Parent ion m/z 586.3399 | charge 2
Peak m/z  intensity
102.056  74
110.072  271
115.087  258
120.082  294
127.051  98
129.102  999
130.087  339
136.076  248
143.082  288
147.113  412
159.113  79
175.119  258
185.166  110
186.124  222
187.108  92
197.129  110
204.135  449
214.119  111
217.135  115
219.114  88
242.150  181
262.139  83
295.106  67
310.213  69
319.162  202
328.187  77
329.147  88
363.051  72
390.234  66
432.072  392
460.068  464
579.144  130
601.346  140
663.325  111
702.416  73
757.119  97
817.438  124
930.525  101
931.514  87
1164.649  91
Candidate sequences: {"AAVLDVNVKDK": 0.99}
Modifications: none | Precursor mass error: +3.8 ppm | Bond coverage: 7 of 10 | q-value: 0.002 | Neutral mass: 1170.665 Da | Residues the ladder does not order: V6-V8
Explained peaks: [(115.087, "a2"), (129.102, "y1-H2O"), (130.087, "y1-NH3"), (143.082, "b2"), (147.113, "y1"), (242.150, "b3"), (262.139, "y2"), (328.187, "internal VLD"), (329.147, "internal DVN"), (390.234, "y3"), (702.416, "y6"), (817.438, "y7"), (930.525, "y8")]

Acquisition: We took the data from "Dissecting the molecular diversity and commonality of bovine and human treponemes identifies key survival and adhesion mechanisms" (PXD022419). The sample: organism: Treponema sp. T19; material: cell pellet. The digest was prepared with trypsin. MS/MS acquired on Q Exactive.